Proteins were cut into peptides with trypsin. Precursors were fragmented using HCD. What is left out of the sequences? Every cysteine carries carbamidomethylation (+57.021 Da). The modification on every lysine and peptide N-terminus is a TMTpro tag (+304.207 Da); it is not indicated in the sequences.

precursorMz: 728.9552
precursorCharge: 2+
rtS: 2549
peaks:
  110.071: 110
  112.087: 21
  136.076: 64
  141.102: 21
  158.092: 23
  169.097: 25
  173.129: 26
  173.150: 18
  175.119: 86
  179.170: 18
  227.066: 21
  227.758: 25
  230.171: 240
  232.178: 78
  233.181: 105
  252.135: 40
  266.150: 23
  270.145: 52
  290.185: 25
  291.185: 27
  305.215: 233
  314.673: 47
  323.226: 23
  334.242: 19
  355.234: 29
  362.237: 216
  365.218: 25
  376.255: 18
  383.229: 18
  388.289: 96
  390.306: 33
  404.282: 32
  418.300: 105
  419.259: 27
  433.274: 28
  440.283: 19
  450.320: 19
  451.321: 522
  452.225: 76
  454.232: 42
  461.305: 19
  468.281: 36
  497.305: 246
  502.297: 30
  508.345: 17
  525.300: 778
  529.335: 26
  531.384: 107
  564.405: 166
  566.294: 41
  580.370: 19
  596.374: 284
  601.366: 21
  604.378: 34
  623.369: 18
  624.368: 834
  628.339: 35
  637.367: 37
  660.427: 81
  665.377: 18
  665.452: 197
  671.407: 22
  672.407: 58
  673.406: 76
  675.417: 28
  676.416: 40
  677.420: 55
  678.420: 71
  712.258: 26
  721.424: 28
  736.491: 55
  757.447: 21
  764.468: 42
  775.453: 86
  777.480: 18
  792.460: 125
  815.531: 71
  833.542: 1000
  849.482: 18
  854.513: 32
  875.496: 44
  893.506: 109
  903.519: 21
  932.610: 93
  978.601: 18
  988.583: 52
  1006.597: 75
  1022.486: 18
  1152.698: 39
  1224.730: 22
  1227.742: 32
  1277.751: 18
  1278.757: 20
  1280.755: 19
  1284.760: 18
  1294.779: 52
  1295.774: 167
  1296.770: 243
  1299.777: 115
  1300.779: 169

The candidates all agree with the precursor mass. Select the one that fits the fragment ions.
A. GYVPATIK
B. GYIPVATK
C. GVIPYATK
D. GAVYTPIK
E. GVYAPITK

It is A, GYVPATIK. Count the b and y ions that match: 13 for A, 5 for B, 4 for C, 6 for D and 8 for E.

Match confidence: 99%
Ion assignments: 136.076 imm Y; 141.102 internal-PA-CO; 169.097 internal-PA; 252.135 internal-PAT-H2O; 270.145 internal-PAT; 305.215 intact tag; 334.242 a1; 362.237 b1; 383.229 internal-PATI; 451.321 y1; 497.305 a2; 525.300 b2; 564.405 y2; 596.374 a3; 624.368 b3; 665.452 y3; 721.424 b4; 736.491 y4; 764.468 a5; 792.460 b5; 815.531 y5-H2O; 833.542 y5; 875.496 b6-H2O; 893.506 b6; 932.610 y6; 978.601 a7; 988.583 b7-H2O; 1006.597 b7